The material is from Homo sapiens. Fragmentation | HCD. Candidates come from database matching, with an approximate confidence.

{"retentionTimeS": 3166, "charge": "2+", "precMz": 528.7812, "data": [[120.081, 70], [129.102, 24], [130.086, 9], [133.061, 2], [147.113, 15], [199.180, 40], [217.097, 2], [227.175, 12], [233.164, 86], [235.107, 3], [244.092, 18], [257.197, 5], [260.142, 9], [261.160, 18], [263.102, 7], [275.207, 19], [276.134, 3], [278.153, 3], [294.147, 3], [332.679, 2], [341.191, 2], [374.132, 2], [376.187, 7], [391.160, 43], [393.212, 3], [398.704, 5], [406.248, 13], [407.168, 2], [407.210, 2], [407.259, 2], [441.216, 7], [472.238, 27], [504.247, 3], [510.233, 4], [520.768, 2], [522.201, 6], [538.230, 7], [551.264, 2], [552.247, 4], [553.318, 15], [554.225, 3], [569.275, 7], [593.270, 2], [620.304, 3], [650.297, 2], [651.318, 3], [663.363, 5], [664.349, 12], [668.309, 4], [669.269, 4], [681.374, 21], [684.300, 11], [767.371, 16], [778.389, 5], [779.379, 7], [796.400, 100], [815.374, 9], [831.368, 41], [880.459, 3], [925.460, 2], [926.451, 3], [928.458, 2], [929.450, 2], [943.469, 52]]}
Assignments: y1 +K 147.113, y2 +K 275.207, y3 +M 406.248, y4 +F 553.318, y5 +Q 681.374, y5^2 341.191, y6 +D 796.400, y6^2 398.704, y7 +F 943.469, y7^2 472.238, b2 +LF 261.160, b3 +D 376.187, b4 +Q 504.247, b5 +F 651.318, y1-H2O 129.102, y1-NH3 130.086, y2-H2O 257.197, y5-NH3 664.349, y5-NH3^2 332.679, y6-H2O 778.389, y6-NH3 779.379, y7-H2O 925.460, y7-NH3 926.451, a2 233.164, int FD-CO 235.107, int DQ 244.092, int MK 260.142, int FD 263.102, int QF 276.134, int FDQ 391.160, int FMK 407.210, int DQFM 522.201, int FDQF 538.230, imm(F) 120.081
Best hit: LFDQFMKK
Match confidence: very high, 99%
Alternative assignments: -
Mass error: +0.4 ppm | Intensity explained: 76% | Organism: Homo sapiens | Precursor neutral mass: 1055.548 Da | Order taken from the database: none